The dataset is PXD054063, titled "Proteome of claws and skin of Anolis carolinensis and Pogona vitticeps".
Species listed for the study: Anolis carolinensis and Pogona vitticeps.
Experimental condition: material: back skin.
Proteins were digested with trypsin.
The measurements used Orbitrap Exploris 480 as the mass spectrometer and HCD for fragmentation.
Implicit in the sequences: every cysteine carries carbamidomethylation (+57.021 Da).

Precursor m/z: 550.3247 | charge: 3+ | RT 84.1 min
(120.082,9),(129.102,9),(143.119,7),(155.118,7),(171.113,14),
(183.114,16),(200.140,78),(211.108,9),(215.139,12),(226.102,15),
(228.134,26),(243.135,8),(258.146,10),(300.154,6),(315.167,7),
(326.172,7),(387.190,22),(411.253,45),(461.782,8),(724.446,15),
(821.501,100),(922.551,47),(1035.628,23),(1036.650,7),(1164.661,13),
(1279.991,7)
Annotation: 411.25: y3, 724.45: y6, 821.50: y7, 922.55: y8, 461.78: y8++, 1035.63: y9, 1164.66: y10, 228.13: b2, 315.17: b3, 211.11: b2-NH3, 200.14: a2, 143.12: internal GL-CO, 171.11: internal GL, 215.14: internal IT, 243.14: internal LE, 258.15: internal LSG, 300.15: internal GLE, 387.19: internal SGLE
Candidates, best first:
1) NLSGLEITPSLLHVR	90%
Modifications: none | Elemental formula: C73H125N21O22 | Theoretical neutral mass: 1647.9308 Da | Precursor error: +13.0 ppm | Explained intensity: 85% | Cleavages seen: 8 of 14 | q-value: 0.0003 | Observed mass: 1647.952 Da | Residues whose order the peaks leave open: N1-L2, G4-L5, S10-L12, H13-R15